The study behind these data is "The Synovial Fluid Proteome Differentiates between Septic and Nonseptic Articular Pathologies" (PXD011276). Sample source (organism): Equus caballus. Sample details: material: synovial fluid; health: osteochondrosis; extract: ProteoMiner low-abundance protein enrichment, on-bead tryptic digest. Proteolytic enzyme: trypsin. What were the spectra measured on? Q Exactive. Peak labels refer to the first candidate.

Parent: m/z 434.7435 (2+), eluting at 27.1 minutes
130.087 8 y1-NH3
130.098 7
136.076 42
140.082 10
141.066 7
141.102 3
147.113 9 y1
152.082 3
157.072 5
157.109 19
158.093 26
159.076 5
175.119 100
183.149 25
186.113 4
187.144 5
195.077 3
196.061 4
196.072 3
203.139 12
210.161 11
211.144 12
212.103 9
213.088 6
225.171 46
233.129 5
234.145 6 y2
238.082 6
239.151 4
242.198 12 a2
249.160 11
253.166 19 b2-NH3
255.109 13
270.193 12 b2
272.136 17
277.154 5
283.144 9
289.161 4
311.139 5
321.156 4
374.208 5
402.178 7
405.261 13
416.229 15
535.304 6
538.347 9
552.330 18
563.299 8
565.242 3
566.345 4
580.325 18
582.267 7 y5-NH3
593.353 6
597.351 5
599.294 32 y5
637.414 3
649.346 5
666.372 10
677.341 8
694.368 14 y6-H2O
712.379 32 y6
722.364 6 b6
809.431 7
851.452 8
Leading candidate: RIIEVSK with an aluminium ion in place of three protons (+23.958 Da) (unlocalised)
Chance of being right: 55%
Close rivals: another sequence or form [45%]
Precursor neutral mass: 867.472 Da